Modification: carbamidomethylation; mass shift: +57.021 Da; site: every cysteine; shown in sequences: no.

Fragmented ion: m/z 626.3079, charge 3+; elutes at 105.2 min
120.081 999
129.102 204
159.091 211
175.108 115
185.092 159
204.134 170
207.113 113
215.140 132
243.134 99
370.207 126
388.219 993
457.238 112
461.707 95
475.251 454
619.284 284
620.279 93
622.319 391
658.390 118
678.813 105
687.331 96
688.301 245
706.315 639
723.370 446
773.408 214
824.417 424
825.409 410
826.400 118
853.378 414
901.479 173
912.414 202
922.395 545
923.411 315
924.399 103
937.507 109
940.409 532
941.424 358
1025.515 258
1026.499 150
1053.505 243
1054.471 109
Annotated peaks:
| m/z | ion |
|---|---|
| 120.08 | imm. F |
| 129.10 | y_1-H2O |
| 185.09 | internal-SP |
| 204.13 | y_2 |
| 215.14 | internal-LT |
| 370.21 | y_4-H2O |
| 388.22 | y_4 |
| 457.24 | y_5-H2O |
| 461.71 | b_8-H2O^2 |
| 475.25 | y_5 |
| 619.28 | b_5 |
| 622.32 | y_6 |
| 688.30 | b_6-H2O |
| 706.32 | b_6 |
| 723.37 | y_7 |
| 824.42 | y_8 |
| 853.38 | b_7 |
| 922.40 | b_8-H2O |
| 937.51 | y_9 |
| 940.41 | b_8 |
| 1053.51 | b_9 |
Proposed peptide: [+42.0106]-AERGYSFSLTTFSPSGK
Reliability: secure, 99%
Runners-up: nothing close
Mods: acetylation on the N-terminus
Precursor error: +0.8 ppm
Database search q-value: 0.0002
Organism: Homo sapiens
Order not fixed by the main ion series: A1-Y5, P14-S15, G16-K17

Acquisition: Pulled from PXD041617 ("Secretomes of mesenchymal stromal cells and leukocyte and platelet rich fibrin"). The analysed material came from Homo sapiens. Experimental condition: material: L-PRF conditioned medium; extract: conditioned medium, 3 kDa ultrafiltration. The digest was prepared with trypsin. These are HCD spectra acquired on LTQ Orbitrap Elite.